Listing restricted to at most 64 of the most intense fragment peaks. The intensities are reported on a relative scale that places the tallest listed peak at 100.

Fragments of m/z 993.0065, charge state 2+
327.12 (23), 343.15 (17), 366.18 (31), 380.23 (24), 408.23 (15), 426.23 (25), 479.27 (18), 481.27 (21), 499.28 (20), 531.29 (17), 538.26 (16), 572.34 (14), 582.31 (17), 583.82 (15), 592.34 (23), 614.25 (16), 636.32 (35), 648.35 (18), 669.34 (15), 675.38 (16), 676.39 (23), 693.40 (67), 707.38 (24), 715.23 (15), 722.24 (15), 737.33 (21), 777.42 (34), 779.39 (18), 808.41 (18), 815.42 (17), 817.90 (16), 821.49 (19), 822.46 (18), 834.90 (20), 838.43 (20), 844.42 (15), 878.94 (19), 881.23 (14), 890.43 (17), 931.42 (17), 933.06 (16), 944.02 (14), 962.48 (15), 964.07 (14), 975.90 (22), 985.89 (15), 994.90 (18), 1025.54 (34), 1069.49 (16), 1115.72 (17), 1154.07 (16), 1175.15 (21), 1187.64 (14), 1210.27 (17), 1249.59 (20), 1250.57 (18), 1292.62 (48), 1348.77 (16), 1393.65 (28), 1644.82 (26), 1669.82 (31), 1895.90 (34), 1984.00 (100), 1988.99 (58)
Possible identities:
#1 FFALLTPTWK(+43.01)AETTC(+57.02)R	uncertain
Fragment annotation: 366.18 [b3]; 479.27 [b4]; 675.38 [b6-H2O]; 693.40 [b6]; 737.33 [y6]; 890.43 [y7-H2O]; 1292.62 [y10]; 1393.65 [y11]

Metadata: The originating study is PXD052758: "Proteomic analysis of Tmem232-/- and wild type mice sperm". Sample from Mus musculus. Sample details: material: sperm from caudal epididymis; time: 8 weeks old; multiplexed genotypes: Tmem232 knockout and wild type. The protease here was trypsin. Source instrument: timsTOF Pro. Peaks come from MaxQuant's processed lists, in which most multiply charged fragments are given as 1+.